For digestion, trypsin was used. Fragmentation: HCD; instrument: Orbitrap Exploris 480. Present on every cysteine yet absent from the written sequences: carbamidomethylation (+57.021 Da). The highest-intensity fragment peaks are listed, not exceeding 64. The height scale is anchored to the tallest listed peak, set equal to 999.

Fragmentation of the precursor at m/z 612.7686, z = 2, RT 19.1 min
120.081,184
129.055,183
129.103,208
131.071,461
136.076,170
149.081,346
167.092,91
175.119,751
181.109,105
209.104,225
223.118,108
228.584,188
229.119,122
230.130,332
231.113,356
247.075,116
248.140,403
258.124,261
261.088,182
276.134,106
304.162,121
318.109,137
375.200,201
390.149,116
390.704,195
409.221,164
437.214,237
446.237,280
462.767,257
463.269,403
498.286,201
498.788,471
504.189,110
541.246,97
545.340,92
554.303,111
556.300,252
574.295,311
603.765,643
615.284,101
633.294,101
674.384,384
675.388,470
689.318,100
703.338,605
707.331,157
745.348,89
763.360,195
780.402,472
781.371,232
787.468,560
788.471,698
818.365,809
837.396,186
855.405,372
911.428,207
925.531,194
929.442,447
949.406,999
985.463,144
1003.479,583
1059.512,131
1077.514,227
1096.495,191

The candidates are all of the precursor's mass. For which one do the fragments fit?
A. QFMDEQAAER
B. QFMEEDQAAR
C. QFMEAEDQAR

The answer is A. Matched b and y ion counts: 9 for A, 5 for B and 5 for C.

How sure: 0.99
Fragment annotation: y(1) (175.12), y(2) (304.16), y(3) (375.20), y(4) (446.24), y(5) (574.30), y(6) (703.34), y(7) (818.37), y(8) (949.41), b(2) (276.13), b(2)-H2O (258.12), b(3)-NH3 (390.15), b(4)-H2O (504.19), a(2) (248.14), p-H2O 2+ (603.77), F immonium (120.08)